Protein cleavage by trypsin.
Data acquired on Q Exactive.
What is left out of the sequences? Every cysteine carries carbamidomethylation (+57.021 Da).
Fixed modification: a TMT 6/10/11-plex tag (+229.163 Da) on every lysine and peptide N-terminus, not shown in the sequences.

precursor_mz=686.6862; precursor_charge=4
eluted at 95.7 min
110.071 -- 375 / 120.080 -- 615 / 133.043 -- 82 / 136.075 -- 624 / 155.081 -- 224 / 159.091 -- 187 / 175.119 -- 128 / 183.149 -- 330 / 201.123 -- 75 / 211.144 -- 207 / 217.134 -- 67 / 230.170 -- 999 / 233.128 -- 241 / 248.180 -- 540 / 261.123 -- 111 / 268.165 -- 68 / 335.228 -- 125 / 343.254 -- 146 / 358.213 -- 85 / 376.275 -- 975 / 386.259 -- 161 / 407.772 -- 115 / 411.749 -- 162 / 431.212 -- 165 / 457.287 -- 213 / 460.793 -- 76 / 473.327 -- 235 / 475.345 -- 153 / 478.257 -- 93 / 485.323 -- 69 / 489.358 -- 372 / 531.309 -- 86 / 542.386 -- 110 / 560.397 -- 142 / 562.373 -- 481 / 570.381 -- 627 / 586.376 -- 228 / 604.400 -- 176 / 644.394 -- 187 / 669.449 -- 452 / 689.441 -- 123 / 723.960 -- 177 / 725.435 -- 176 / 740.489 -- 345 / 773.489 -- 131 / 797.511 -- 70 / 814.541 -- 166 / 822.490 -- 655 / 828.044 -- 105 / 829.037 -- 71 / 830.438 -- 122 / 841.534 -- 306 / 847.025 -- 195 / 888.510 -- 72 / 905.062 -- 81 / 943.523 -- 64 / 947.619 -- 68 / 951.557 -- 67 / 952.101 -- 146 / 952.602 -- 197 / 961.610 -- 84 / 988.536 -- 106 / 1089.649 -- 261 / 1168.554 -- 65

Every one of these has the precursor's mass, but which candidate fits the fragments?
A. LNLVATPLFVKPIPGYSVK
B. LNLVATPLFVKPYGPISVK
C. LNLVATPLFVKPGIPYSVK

LNLVATPLFVKPGIPYSVK (C). Matched b and y ions by option: 15 for A, 14 for B and 19 for C.

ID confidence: almost certain, 99%
Assigned peaks: {"376.275": "y1", "475.345": "y2", "562.373": "y3", "725.435": "y4", "822.490": "y5", "411.749": "y5++", "1089.649": "y8", "723.960": "y9++", "773.489": "y10++", "847.025": "y11++", "952.101": "y13++", "343.254": "b1", "570.381": "b3", "669.449": "b4", "740.489": "b5", "841.534": "b6", "828.044": "b11++", "905.062": "b13++", "961.610": "b14++", "952.602": "b14-H2O++", "542.386": "a3", "155.081": "int PG", "183.149": "int PL-CO", "211.144": "int PL", "233.128": "int PY-CO", "261.123": "int PY", "268.165": "int PGI", "358.213": "int PLF", "604.400": "int FVK", "814.541": "int PLFVK", "120.080": "Imm-F", "136.075": "Imm-Y", "230.170": "whole tag"}